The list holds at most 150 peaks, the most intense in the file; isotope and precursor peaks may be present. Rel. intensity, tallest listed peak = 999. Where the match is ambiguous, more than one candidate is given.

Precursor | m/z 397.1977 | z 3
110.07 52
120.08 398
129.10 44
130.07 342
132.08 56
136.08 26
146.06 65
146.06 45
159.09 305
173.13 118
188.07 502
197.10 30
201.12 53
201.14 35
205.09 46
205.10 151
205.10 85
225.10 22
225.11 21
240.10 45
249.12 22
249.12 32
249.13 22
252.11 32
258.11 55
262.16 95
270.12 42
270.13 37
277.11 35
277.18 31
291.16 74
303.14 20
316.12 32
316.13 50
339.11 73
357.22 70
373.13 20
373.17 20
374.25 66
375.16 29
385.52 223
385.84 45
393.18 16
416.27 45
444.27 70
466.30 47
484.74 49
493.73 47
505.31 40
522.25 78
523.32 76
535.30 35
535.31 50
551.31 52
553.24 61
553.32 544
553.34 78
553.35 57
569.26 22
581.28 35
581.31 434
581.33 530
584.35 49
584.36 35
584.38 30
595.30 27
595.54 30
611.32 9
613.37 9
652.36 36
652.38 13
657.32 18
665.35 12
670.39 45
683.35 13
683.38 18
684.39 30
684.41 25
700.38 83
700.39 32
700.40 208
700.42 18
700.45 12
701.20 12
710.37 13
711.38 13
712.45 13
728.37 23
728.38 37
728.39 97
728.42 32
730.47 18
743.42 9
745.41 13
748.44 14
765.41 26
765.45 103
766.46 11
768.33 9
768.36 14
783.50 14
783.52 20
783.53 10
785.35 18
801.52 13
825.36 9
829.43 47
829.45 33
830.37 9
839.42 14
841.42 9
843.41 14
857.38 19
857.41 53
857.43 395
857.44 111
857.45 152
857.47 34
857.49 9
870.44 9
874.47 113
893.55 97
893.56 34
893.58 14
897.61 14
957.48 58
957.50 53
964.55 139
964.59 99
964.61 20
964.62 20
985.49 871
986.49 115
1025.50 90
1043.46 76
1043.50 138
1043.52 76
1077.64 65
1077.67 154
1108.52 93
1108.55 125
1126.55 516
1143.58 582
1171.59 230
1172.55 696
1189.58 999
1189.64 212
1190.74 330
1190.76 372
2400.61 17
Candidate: SLRSHFEQW
Chance of being right: 99%
Next best: none
Modified residues: none | Elemental formula: C54H76N16O15 | Theoretical neutral mass: 1188.5676 Da | Precursor mass error: +3.1 ppm | Explained intensity: 34% | Cleavages seen: 7 of 8 | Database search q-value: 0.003 | Order not shown by the fragments: S1-L2
Ions assigned: p at 1189.58, b8 at 985.49, a5 at 553.32, b5 at 581.31, F immonium at 120.08, b7 at 857.43, W immonium at 159.09, y1 at 205.10, a2 at 173.13, b8 13C at 986.49, b5^2 at 291.16, b4 at 444.27, b3 at 357.22, a8 at 957.48, b2 at 201.12, H immonium at 110.07, y2-NH3 at 316.13, b8-NH3^2 at 484.74, a7 at 829.43, a4 at 416.27, b6 at 728.38, a6 at 700.39, b7-H2O at 839.42, b6-H2O at 710.37, b6-H2O 13C at 711.38

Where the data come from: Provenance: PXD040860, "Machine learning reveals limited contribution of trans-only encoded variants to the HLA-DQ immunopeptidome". Organism: Homo sapiens. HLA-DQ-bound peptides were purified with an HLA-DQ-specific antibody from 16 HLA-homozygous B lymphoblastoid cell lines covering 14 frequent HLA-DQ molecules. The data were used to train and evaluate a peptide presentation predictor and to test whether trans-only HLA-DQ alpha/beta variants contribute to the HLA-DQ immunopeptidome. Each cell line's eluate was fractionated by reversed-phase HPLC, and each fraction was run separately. Recorded for this sample: run type: fraction series; strain: IHW09063; material: HLA-homozygous B lymphoblastoid cells; medium: RPMI with 15% fetal bovine serum and sodium pyruvate; extract: HLA-DQ-bound peptides (SPVL3 antibody affinity eluate); fraction: RP-HPLC fraction 21. Protease digestion: not performed. Recorded on TripleTOF 5600.